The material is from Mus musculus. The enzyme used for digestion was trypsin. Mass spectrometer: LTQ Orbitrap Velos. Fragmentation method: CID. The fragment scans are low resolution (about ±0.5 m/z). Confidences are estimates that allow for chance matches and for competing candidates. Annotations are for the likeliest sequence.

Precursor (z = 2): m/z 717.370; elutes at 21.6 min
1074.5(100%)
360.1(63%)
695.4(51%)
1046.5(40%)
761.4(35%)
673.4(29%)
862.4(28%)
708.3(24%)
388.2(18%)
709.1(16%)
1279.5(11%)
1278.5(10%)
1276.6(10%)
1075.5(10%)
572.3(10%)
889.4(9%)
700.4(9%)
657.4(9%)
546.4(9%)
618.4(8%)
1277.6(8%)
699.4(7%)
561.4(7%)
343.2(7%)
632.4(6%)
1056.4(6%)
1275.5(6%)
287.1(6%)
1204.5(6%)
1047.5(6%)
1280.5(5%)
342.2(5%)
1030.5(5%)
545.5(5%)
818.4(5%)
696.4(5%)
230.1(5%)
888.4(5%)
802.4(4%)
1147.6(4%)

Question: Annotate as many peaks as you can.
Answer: 1074.5 is b8+; 360.1 is y3+ or a2+; 1046.5 is y9+; 761.4 is b5+; 673.4 is y6+; 862.4 is b6+; 708.3 is precursor-H2O++; 388.2 is b2+; 1075.5 is b8+ 13C; 572.3 is y5+; 343.2 is y3-NH3+; 632.4 is b4+; 1056.4 is b8-H2O+; 287.1 is b1+; 1047.5 is y9+ 13C; 342.2 is y3-H2O+; 802.4 is y7+; 1147.6 is y10+

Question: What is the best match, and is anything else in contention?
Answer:
1. (+229.16)-GTPFETPDQGR (confidence 99%)

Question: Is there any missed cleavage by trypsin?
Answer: No.

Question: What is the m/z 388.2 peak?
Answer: m/z 388.2 represents b2+, namely the first 2 residues (GT), charge 1+.